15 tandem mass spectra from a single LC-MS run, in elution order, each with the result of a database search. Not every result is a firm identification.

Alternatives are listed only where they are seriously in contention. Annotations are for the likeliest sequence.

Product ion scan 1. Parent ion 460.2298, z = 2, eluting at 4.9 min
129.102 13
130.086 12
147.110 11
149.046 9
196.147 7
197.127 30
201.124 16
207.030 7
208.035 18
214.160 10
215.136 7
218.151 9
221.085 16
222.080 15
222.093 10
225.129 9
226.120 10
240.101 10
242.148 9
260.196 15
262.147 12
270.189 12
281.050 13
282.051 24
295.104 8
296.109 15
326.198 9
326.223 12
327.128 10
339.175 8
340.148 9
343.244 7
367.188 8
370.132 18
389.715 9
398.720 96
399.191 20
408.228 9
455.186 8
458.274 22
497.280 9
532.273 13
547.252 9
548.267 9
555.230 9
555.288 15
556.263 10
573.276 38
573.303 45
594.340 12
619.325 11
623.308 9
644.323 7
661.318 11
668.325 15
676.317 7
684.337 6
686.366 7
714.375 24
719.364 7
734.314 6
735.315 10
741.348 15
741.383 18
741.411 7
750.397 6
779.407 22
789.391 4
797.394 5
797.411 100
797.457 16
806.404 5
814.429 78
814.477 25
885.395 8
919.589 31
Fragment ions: none made
Best match: none found

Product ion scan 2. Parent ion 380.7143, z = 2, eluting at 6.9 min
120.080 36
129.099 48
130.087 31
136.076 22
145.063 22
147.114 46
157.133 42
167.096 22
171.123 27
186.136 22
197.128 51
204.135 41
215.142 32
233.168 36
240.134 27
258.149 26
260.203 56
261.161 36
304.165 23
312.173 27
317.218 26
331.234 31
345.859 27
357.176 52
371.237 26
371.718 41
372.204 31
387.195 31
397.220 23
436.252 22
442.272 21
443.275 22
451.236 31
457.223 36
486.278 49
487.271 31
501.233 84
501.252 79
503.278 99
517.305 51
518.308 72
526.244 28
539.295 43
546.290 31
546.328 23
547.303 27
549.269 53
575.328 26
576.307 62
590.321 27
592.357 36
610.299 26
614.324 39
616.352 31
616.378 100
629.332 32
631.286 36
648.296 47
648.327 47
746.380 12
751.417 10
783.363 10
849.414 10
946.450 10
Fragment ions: none made
Best match: no confident match

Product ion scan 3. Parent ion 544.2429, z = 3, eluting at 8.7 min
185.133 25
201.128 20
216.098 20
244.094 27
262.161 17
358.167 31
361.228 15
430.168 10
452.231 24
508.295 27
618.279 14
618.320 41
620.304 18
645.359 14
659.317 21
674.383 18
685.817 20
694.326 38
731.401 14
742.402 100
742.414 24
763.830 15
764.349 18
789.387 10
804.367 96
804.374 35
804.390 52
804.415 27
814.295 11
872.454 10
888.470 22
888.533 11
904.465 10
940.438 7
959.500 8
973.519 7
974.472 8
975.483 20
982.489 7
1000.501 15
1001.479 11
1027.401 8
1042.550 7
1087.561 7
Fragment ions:
mz,ion
216.098,a2
244.094,b2
361.228,y3
430.168,b4
508.295,y4
645.359,y5
685.817,y12-NH3²⁺
694.326,y12²⁺
742.402,y6
982.489,y8-H2O
1000.501,y8
Best match: NEADNSEEPHFVSR
Match probability: 90%
Runners-up: none
Mods: none
Intensity explained: 31%

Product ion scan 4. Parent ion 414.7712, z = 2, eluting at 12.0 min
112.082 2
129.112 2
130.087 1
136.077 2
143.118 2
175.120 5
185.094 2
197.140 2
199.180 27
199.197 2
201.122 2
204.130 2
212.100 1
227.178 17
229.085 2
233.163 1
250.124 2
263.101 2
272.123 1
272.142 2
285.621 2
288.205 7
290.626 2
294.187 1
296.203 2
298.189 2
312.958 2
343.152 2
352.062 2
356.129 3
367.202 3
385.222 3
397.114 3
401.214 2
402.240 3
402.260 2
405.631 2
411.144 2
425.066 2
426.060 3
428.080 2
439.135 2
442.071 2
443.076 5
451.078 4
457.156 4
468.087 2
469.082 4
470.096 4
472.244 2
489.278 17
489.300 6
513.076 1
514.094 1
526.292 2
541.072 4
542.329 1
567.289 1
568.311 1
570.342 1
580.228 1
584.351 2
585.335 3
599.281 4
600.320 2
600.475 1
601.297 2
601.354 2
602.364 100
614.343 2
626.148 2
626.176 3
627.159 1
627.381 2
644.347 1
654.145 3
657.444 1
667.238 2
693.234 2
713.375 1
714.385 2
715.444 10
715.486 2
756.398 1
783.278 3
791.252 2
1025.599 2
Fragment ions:
mz,ion
175.120,y1
199.180,a2
227.178,b2
288.205,y2
385.222,y3-NH3
402.240,y3
472.244,y4-NH3
489.278,y4
584.351,y5-H2O
585.335,y5-NH3
602.364,y5
715.444,y6
Best match: ILISNLR
Match probability: 55%
Runners-up: ILLNSLR (40%)

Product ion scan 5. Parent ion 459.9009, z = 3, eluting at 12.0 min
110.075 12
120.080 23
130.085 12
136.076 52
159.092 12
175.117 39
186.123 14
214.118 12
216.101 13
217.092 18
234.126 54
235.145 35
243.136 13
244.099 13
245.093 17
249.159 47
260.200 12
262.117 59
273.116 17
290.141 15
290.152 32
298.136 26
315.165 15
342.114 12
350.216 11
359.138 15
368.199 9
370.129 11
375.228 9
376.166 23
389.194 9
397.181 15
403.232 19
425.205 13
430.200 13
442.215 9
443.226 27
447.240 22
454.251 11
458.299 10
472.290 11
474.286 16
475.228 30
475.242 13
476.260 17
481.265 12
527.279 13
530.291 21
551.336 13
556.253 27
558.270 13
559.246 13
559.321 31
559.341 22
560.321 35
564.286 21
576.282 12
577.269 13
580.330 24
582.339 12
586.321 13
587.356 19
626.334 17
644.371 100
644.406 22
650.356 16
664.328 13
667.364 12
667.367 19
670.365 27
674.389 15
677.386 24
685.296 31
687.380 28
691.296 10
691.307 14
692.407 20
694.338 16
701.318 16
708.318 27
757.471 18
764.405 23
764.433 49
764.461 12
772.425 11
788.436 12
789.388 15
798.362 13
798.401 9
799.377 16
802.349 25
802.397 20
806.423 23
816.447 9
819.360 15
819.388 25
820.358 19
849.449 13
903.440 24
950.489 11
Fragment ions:
mz,ion
120.080,immonium F
175.117,y1
234.126,a2
245.093,b2-NH3
262.117,b2
273.116,y2-NH3
290.141,y2
315.165,internal NVT
359.138,b3-NH3
376.166,b3
403.232,y3
443.226,y4-NH3
475.228,b4
558.270,b5-H2O
559.246,b5-NH3
559.321,y5
576.282,b5
670.365,y6-NH3
687.380,y6
691.307,b6
802.349,b7-NH3
802.397,y7
819.360,b7
903.440,y8
Best match: NFNVTDQVGIDR
Match probability: 99%
Runners-up: none
Mods: none
Intensity explained: 29%

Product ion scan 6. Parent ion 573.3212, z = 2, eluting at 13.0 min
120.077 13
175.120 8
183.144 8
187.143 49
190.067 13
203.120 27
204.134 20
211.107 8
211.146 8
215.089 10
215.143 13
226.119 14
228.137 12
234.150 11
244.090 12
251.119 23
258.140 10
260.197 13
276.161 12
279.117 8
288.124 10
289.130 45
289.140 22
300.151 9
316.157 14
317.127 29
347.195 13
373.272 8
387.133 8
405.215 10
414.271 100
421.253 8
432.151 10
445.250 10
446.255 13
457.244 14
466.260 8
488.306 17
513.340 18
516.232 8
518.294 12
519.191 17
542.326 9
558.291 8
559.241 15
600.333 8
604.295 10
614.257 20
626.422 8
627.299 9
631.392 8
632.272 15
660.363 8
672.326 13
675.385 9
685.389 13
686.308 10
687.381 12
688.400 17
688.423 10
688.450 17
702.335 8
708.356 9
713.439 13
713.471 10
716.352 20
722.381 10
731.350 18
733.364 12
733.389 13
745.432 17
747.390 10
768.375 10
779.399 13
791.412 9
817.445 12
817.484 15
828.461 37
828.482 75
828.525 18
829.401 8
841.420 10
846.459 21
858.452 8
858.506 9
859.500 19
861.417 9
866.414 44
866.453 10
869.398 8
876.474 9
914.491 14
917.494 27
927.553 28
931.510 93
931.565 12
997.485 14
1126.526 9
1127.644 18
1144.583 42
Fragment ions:
mz,ion
175.120,y1
288.124,b3
405.215,y3
421.253,y7-NH3²⁺
518.294,y4
631.392,y5
745.432,y6
858.506,y7
Best match: SEALNILETR
Match probability: 35%
Runners-up: none

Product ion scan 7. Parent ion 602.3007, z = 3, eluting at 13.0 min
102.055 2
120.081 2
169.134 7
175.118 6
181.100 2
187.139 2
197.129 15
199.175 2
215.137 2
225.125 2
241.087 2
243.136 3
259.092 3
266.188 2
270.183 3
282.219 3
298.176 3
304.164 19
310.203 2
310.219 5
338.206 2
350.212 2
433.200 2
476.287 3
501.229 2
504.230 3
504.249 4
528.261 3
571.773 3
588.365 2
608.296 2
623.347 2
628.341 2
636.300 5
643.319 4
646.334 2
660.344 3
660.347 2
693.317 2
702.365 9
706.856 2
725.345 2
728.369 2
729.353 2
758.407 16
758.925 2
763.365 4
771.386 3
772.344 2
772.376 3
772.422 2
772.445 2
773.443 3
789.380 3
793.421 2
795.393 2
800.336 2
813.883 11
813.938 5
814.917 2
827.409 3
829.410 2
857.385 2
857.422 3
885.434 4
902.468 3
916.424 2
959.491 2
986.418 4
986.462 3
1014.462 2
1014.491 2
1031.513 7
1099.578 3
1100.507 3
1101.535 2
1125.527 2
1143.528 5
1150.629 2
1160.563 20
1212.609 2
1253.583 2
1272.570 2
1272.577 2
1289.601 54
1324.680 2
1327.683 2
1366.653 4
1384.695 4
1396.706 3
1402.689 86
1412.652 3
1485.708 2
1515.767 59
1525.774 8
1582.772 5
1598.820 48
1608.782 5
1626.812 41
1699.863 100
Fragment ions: none made
Best match: unknown

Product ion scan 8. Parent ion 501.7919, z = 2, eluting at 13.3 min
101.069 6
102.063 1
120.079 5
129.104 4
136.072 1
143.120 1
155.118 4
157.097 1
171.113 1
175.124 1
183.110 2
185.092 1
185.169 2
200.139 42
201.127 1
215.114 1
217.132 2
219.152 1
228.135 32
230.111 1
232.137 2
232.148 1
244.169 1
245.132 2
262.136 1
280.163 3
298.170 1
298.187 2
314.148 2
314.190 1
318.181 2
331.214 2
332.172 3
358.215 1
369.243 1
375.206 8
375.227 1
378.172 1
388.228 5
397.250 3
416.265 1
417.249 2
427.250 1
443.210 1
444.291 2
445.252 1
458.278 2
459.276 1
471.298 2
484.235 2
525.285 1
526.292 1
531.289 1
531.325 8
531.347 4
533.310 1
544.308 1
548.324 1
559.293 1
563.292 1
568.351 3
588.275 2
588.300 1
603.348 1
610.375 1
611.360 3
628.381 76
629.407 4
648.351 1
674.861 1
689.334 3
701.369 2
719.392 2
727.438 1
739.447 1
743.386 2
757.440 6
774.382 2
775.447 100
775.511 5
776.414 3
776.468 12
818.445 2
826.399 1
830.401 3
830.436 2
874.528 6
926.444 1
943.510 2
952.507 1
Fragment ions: none made
Best match: unknown

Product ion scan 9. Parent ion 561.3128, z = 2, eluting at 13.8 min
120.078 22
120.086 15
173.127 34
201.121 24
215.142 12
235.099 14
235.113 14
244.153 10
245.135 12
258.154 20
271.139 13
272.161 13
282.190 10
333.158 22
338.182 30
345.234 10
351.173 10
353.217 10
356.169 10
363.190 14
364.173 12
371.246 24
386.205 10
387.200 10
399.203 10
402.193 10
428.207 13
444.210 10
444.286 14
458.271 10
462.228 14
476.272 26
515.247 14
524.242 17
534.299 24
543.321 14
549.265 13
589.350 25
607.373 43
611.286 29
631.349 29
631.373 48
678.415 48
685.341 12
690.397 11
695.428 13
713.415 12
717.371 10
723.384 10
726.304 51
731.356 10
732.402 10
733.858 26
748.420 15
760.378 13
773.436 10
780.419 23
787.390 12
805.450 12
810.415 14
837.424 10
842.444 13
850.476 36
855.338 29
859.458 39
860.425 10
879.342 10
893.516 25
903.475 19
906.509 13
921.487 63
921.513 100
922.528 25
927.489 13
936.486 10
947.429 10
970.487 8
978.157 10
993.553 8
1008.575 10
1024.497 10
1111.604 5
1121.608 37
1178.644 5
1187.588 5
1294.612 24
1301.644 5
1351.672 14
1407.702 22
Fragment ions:
mz,ion
120.078,immonium F
173.127,a2
201.121,b2
272.161,b3
386.205,b4
476.272,y4
589.350,y5
850.476,y7
921.513,y8
Best match: TVANFIELSK
Match probability: 50%
Runners-up: none

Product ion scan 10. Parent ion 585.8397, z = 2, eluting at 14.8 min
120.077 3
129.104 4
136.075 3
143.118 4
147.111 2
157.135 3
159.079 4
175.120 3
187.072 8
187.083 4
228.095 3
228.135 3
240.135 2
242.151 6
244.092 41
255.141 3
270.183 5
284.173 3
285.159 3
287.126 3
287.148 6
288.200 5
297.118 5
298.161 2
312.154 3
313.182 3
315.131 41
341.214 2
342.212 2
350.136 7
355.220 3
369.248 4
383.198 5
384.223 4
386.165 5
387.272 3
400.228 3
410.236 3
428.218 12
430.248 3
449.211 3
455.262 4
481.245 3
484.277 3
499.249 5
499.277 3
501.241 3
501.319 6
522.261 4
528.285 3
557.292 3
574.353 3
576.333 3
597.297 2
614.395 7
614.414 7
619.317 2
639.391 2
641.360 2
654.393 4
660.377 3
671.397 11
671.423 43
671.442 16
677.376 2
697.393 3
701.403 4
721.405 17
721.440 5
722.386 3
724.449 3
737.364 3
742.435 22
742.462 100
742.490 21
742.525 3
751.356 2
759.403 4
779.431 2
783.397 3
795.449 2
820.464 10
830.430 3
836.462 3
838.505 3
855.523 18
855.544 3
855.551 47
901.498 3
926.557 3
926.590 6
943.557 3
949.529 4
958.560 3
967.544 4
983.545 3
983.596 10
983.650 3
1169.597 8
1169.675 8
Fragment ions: none made
Best match: unidentified

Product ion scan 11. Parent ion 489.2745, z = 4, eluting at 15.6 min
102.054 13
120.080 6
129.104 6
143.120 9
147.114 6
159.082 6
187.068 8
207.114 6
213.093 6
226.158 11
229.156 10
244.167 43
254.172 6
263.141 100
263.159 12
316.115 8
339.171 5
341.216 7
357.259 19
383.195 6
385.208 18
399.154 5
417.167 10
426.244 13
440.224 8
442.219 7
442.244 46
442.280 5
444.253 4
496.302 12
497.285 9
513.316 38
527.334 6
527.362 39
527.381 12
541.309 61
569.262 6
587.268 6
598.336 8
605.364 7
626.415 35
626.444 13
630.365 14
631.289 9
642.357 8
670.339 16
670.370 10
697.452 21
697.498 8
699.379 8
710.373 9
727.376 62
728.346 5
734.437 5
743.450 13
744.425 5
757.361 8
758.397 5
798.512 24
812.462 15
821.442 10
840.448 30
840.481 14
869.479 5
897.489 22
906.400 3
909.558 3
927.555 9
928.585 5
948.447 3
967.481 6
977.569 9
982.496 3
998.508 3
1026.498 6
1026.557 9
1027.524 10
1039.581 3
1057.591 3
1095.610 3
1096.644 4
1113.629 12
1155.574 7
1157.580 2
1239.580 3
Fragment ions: none made
Best match: no confident match

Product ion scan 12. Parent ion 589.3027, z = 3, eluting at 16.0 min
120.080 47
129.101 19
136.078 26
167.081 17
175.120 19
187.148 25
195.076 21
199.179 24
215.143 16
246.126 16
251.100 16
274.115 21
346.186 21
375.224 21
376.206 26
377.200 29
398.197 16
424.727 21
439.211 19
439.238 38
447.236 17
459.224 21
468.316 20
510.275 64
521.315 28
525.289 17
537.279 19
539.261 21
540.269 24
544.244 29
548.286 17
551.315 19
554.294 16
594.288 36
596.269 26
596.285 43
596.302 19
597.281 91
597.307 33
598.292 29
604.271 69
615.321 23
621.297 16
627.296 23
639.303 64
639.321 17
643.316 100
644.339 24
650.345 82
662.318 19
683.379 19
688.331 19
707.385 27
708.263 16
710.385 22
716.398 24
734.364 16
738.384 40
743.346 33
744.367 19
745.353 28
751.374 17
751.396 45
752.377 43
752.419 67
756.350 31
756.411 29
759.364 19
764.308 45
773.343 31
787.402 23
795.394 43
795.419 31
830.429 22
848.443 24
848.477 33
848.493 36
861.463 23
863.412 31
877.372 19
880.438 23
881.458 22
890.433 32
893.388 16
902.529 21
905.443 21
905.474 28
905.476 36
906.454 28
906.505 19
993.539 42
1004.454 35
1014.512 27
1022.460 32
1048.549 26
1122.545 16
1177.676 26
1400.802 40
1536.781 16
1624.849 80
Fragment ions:
mz,ion
136.078,immonium Y
175.120,y1
439.238,y3
510.275,y4
621.297,y5-H2O
639.303,y5
773.343,b7
863.412,y7-NH3
880.438,y7
993.539,y8
1014.512,b9
Best match: VMADNLELQLEATYR
Match probability: 70%
Runners-up: none

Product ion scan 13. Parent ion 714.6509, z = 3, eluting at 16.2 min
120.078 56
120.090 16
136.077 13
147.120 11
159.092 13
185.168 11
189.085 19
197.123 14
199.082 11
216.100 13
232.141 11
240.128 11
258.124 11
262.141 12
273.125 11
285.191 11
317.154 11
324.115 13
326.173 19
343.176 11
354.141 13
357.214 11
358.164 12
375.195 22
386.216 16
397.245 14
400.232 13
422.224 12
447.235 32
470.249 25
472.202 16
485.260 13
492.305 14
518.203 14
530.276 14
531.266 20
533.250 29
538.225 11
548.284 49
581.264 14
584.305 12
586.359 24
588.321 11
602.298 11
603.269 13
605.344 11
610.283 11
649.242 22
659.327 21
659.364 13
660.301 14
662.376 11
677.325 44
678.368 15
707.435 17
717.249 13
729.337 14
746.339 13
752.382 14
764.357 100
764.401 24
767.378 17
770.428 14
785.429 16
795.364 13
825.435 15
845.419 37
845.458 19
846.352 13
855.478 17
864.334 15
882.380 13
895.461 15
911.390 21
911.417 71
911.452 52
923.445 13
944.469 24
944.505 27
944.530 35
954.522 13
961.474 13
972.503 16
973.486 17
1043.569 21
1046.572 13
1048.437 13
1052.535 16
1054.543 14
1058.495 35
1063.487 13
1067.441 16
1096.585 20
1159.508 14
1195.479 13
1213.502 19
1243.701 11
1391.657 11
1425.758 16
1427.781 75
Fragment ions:
mz,ion
120.078,immonium F
189.085,b2
216.100,internal SGA
232.141,y2
343.176,y3-NH3
447.235,y4
530.276,y5-H2O
548.284,y5
660.301,y6-NH3
677.325,y6
746.339,y7-H2O
764.357,y7
864.334,b9-H2O
911.417,y8
1058.495,y9
1213.502,b12-H2O
Best match: TSGATDDSFTTFFSETSQGR
Match probability: 90%
Runners-up: none
Mods: none
Intensity explained: 27%

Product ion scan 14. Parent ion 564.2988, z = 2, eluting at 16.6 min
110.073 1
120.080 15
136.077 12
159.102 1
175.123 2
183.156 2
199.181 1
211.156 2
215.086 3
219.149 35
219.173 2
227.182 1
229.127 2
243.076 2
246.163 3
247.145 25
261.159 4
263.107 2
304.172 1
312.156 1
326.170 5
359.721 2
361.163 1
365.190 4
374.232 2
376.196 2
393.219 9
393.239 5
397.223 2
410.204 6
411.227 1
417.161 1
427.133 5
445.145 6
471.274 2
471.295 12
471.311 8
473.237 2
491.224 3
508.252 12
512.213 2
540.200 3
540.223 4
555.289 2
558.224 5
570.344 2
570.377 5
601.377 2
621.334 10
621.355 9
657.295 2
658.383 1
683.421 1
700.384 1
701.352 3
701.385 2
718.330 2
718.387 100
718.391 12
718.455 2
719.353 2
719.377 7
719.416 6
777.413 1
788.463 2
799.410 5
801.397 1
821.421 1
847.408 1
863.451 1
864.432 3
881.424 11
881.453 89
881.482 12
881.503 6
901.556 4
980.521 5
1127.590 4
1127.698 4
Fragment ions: none made
Best match: no reliable match

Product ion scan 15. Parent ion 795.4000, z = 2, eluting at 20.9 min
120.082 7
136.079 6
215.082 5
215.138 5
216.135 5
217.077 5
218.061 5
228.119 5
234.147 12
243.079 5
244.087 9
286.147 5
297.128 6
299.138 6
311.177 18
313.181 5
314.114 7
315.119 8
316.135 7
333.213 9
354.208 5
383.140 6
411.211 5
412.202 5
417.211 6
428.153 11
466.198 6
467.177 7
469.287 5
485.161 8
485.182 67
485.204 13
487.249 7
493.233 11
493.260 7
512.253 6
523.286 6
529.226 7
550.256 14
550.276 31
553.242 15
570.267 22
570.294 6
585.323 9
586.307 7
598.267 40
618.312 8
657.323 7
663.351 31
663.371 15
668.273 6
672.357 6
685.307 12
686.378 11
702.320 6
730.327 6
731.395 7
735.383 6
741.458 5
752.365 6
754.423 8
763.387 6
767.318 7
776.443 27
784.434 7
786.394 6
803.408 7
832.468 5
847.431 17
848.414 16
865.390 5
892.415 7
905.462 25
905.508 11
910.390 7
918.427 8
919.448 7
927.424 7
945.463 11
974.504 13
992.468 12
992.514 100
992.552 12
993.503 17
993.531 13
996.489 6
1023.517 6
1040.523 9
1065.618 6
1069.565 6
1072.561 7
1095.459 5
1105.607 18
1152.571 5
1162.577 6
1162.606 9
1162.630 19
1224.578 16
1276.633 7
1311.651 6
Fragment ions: none made
Best match: no peptide assigned

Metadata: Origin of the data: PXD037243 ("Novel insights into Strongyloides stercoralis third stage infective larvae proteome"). Taxon: Strongyloides stercoralis. The study characterises the proteome of Strongyloides stercoralis infective third-stage larvae (iL3) cultured from the stool of an infected person. Identified proteins were annotated by GO and InterPro terms and screened for low homology and predicted B-cell epitopes to propose serodiagnostic candidates. There is no comparison between conditions. Sample conditions: material: infective third-stage larvae (iL3); time: 3 days agar plate culture; extract: RapiGest SF in TEAB lysate, tryptic digest. Proteins were digested with trypsin. MS/MS acquired on TripleTOF 5600.